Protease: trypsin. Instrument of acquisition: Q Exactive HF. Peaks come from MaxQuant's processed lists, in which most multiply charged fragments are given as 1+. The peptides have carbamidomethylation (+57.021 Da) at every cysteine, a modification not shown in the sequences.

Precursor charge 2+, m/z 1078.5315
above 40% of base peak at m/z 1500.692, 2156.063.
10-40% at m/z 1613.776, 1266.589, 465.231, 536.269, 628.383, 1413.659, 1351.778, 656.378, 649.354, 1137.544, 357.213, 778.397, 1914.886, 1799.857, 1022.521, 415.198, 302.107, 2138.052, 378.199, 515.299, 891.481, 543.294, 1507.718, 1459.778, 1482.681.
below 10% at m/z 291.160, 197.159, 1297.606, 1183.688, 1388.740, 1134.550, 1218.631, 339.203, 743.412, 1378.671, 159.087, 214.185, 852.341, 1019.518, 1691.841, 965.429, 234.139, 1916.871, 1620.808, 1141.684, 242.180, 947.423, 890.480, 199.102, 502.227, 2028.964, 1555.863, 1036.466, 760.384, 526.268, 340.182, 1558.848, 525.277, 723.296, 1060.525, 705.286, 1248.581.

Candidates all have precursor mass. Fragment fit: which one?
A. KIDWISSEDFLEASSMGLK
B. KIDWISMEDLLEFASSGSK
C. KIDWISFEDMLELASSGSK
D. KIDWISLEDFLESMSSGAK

KIDWISFEDMLELASSGSK, listed as C. b and y ions matched in the spectrum: 9 for A, 14 for B, 25 for C and 9 for D.

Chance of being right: 99%
Matched peaks:
1500.692  y14
2156.063  p
1613.776  y15
1266.589  y12
465.231  y5
536.269  y6
628.383  a5
1413.659  y13
656.378  b5
649.354  y7
1137.544  y11
357.213  b3
778.397  y8
1914.886  y17
1799.857  y16
1022.521  y10
415.198  IDW internal
378.199  y4
515.299  a4
891.481  y9
543.294  b4
1507.718  b12
1482.681  y14-H2O
1134.550  b9
339.203  b3-H2O
743.412  b6
1378.671  b11
1019.518  b8
1691.841  b14
1620.808  b13
890.480  b7
502.227  DWIS internal
760.384  y8-H2O
526.268  b4-NH3